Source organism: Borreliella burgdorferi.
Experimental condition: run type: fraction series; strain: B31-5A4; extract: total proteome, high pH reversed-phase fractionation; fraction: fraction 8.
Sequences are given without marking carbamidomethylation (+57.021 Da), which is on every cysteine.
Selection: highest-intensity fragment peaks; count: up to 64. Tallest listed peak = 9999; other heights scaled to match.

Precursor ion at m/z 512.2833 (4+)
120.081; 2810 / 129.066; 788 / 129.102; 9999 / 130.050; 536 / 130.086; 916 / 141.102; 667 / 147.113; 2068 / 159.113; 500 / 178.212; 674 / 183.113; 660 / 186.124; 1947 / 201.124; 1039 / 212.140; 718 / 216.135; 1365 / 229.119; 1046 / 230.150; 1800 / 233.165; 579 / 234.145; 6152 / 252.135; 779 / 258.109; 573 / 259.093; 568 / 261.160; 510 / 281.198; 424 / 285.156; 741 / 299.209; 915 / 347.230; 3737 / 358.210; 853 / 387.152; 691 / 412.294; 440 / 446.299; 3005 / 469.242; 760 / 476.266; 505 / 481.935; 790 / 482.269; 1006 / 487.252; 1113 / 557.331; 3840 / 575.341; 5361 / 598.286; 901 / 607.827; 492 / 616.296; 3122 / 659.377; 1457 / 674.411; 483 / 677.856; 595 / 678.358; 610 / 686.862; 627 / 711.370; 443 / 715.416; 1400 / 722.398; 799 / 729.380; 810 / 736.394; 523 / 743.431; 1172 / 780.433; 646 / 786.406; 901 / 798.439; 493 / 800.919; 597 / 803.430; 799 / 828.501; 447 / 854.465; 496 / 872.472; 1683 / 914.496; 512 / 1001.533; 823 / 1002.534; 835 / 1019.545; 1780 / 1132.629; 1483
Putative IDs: not identified
Neutral mass: 2045.104 Da